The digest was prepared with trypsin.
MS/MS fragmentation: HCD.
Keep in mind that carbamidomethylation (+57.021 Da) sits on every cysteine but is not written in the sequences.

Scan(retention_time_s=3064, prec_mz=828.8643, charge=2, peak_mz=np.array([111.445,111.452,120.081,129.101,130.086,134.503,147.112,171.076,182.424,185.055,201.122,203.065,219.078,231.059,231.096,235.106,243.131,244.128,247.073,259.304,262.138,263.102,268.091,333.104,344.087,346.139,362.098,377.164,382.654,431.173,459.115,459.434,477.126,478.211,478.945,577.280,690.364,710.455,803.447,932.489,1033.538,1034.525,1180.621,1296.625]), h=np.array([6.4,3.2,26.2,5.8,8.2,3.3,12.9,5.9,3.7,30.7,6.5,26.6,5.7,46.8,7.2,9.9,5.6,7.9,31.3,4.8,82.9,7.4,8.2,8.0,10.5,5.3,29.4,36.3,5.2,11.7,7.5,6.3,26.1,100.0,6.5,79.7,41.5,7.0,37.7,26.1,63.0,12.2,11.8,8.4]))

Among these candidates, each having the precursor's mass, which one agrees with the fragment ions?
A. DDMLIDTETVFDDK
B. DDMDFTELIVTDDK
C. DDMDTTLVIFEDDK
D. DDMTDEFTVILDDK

Which one? B, DDMDFTELIVTDDK. Number of matched b and y ions: 5 for A, 12 for B, 7 for C and 6 for D.

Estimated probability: 99%
Assignments: 120.081 -> F immonium | 129.101 -> y1-H2O | 130.086 -> y1-NH3 | 147.112 -> y1 | 201.122 -> internal-VT | 203.065 -> a2 | 219.078 -> internal-DM-CO | 231.059 -> b2 | 231.096 -> internal-TE | 235.106 -> internal-DF-CO | 243.131 -> internal-EL | 244.128 -> y2-H2O | 247.073 -> internal-DM | 262.138 -> y2 | 263.102 -> internal-DF | 344.087 -> b3-H2O | 362.098 -> b3 | 377.164 -> y3 | 431.173 -> internal-VTDD | 459.115 -> b4-H2O | 477.126 -> b4 | 478.211 -> y4 | 577.280 -> y5 | 690.364 -> y6 | 803.447 -> y7 | 932.489 -> y8 | 1033.538 -> y9